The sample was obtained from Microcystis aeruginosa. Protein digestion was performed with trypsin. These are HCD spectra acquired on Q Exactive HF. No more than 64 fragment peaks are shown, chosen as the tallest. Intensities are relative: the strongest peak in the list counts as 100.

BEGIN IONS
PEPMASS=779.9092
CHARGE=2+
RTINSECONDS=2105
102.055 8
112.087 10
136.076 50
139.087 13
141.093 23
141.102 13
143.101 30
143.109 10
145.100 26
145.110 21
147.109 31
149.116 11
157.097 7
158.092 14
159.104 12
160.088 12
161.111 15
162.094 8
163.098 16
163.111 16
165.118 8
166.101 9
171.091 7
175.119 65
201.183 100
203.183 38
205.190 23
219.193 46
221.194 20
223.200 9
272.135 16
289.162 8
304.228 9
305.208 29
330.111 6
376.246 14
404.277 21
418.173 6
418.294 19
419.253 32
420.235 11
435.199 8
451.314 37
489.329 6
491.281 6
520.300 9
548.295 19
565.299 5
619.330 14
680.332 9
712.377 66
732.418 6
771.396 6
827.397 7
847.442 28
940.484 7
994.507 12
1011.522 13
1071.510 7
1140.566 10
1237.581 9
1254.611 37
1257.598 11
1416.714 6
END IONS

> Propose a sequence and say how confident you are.
[+304.2054]-NEALDFLYNR - high

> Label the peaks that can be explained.
imm E at 102.055, imm R-NH3 at 112.087, imm Y at 136.076, y1-NH3 at 158.092, y1 at 175.119, y2-NH3 at 272.135, y2 at 289.162, b1 at 419.253, y3-NH3 at 435.199, a2 at 520.300, b2 at 548.295, y4 at 565.299, b3 at 619.330, y5 at 712.377, b4 at 732.418, parent-NH3²⁺ at 771.396, y6 at 827.397, b5 at 847.442, y7 at 940.484, b6 at 994.507, y8 at 1011.522, y9 at 1140.566

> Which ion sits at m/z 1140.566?
Peak m/z 1140.566 -> y9: the last 9 residues (EALDFLYNR), charge 1+.

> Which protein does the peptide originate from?
Nitrate/nitrite transport system ATP-binding protein (ntcD, B0JUB1), residues 261 to 270.